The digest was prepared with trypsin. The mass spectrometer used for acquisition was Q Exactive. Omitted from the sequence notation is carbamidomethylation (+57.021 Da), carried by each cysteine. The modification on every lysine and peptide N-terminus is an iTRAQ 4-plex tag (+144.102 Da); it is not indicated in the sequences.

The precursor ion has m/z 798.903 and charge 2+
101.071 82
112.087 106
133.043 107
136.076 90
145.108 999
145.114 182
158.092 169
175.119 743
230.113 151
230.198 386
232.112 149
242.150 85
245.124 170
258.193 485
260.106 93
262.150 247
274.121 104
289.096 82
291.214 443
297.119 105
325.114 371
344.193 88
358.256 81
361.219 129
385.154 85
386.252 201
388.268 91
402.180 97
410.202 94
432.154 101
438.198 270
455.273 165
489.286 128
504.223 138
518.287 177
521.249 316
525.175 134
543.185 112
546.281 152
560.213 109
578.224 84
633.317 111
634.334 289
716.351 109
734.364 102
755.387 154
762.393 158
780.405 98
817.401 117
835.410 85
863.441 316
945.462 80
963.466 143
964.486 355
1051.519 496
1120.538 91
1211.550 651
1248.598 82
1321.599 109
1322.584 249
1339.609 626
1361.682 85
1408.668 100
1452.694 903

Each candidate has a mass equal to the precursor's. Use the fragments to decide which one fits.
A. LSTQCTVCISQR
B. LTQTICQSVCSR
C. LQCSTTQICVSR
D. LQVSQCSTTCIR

C - LQCSTTQICVSR. Matched b and y ions: 7 for A, 5 for B, 18 for C and 5 for D.

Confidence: near certain, 99%
Ion assignments: immonium Q = 101.071, immonium R-NH3 = 112.087, immonium C(cam) = 133.043, whole tag = 145.108, y1-NH3 = 158.092, y1 = 175.119, internal TQ = 230.113, a1 = 230.198, internal CV-CO = 232.112, internal QI = 242.150, y2-NH3 = 245.124, b1 = 258.193, internal CV = 260.106, y2 = 262.150, internal IC = 274.121, internal QC = 289.096, y3-NH3 = 344.193, a2 = 358.256, y3 = 361.219, b2 = 386.252, internal QIC = 402.180, y4-NH3 = 504.223, a3 = 518.287, y4 = 521.249, b3 = 546.281, b4 = 633.317, y5 = 634.334, b5-H2O = 716.351, b5 = 734.364, y6 = 762.393, b6-H2O = 817.401, b6 = 835.410, y7 = 863.441, b7-H2O = 945.462, b7 = 963.466, y8 = 964.486, y9 = 1051.519, y10 = 1211.550, y11-H2O = 1321.599, y11-NH3 = 1322.584, y11 = 1339.609